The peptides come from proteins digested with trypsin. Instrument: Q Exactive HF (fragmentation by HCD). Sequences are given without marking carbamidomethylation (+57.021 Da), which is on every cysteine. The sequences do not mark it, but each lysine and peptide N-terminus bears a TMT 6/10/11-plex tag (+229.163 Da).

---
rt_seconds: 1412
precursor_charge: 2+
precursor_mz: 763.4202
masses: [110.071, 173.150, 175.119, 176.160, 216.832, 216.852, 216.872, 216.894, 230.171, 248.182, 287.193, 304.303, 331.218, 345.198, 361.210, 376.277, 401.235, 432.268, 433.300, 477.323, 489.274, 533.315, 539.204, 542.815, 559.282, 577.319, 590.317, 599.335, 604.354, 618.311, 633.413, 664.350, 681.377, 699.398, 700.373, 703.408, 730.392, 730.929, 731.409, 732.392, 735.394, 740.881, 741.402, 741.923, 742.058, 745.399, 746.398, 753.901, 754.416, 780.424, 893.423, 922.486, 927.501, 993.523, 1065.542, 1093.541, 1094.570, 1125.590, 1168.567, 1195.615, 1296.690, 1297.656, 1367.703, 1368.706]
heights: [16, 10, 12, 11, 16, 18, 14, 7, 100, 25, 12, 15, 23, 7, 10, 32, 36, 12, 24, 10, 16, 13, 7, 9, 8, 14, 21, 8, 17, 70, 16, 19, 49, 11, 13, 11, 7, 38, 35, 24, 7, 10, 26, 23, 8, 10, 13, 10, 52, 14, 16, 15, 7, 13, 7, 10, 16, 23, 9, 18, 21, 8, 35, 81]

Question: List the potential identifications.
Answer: GNPTFSSETK [0.99]

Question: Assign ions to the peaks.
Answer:
230.171	tag ion
754.416	prec-18(2+)
401.235	b2
376.277	y1
1125.590	y8
780.424	y5
746.398	b5
287.193	b1
477.323	y2
599.335	b4
927.501	y6

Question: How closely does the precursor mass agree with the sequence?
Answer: Calc. m/z 763.4168, error +4.5 ppm.

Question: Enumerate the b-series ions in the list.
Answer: b1, b2, b4 and b5.